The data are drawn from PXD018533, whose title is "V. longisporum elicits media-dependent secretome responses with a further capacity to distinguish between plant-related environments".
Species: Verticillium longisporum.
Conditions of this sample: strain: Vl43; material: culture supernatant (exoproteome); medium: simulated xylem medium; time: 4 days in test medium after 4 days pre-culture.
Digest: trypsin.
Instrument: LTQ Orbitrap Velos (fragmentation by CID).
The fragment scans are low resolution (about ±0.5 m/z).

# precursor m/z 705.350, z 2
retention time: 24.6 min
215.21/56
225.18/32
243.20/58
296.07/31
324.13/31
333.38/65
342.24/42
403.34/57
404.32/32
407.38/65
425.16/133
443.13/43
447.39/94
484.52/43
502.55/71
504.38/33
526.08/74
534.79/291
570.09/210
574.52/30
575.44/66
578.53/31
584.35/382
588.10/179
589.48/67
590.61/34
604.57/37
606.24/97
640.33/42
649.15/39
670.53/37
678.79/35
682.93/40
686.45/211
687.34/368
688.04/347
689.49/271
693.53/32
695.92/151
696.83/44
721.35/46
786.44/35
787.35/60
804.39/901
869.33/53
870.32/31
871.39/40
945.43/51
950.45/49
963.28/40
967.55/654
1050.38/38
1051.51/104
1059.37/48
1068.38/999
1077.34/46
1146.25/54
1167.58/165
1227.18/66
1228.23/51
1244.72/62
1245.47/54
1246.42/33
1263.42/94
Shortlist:
1. ELVTYDNQNSVK [almost certain]
Mods: none
Theoretical neutral mass: 1408.6834 Da
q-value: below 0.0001
Residues the ladder does not order: E1-L2, S10-V11
Labelled peaks:
m/z 333.38: y3
m/z 447.39: y4
m/z 575.44: y5
m/z 689.49: y6
m/z 804.39: y7
m/z 967.55: y8
m/z 1068.38: y9
m/z 534.79: y9^2
m/z 1167.58: y10
m/z 584.35: y10^2
m/z 243.20: b2
m/z 342.24: b3
m/z 443.13: b4
m/z 606.24: b5
m/z 721.35: b6
m/z 1077.34: b9
m/z 1263.42: b11
m/z 786.44: y7-18
m/z 787.35: y7-17
m/z 950.45: y8-17
m/z 1051.51: y9-17
m/z 225.18: b2-18
m/z 324.13: b3-18
m/z 425.16: b4-18
m/z 945.43: b8-18
m/z 215.21: a2